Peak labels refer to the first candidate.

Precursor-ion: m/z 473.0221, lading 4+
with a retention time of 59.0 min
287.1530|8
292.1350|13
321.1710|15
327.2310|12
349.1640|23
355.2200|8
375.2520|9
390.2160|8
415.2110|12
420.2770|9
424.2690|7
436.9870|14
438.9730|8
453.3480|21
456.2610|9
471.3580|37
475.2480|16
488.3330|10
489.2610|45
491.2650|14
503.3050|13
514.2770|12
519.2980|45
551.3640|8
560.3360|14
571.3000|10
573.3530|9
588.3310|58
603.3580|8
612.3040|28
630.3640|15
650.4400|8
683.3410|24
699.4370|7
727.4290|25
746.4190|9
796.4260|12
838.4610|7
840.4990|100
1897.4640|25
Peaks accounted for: internal GPGH = 349.1640, b4 = 489.2610, internal PIRAL = 551.3640, b5-NH3 = 571.3000, b5 = 588.3310, y6 = 630.3640, b8-NH3 = 838.4610, y8 = 840.4990
Peptide call: GQFRVIGPGHPIRALVGD (possible)
Measured neutral mass: 1888.059 Da

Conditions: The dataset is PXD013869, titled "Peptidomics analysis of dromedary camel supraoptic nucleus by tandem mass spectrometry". The analysed material came from Camelus dromedarius. Conditions of this sample: run type: fraction series; material: supraoptic nucleus; setting: winter; extract: aqueous 2,5-dihydroxybenzoic acid extract, C18 HPLC fraction. These peptides were analyzed without prior protease digestion. The mass spectrometer was impact HD.